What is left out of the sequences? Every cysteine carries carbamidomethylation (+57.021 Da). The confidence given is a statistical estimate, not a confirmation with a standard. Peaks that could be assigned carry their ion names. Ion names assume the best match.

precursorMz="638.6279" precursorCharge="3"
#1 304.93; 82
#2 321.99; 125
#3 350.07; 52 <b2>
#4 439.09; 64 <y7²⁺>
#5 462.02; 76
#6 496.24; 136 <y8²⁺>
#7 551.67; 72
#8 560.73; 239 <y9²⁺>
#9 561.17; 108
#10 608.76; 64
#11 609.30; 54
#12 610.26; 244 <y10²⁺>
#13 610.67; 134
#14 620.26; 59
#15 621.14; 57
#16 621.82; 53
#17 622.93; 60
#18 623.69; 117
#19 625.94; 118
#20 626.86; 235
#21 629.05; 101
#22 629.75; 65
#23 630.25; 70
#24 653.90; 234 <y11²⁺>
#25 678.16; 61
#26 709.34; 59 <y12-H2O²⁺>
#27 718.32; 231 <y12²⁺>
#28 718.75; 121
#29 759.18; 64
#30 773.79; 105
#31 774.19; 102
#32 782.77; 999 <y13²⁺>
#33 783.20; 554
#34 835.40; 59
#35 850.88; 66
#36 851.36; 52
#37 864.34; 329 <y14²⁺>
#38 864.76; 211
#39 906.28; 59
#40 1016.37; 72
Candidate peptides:
#1 WYEESVENPDKFWGK, probability 0.99
Modified residues: none
Molecular formula: C90H120N20O27
Backbone bonds with an ion: 8 of 14
Observed mass: 1912.862 Da
Order not fixed by the main ion series: P9-K15

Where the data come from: The sample under study is from Rhizobium cf. leguminosarum. Whole-cell lysates in SDS buffer, acetone precipitation, urea/thiourea resuspension, TCEP reduction, chloroacetamide alkylation, overnight trypsin digestion, C18 StageTip cleanup; label-free DDA on LTQ Orbitrap Elite. The sample: material: whole cell lysate; treatment: sulfoquinovose. Digestion protease: trypsin. Peptides were fragmented with CID and the spectra were recorded on LTQ Orbitrap Elite. The fragment scans are low resolution (about ±0.5 m/z).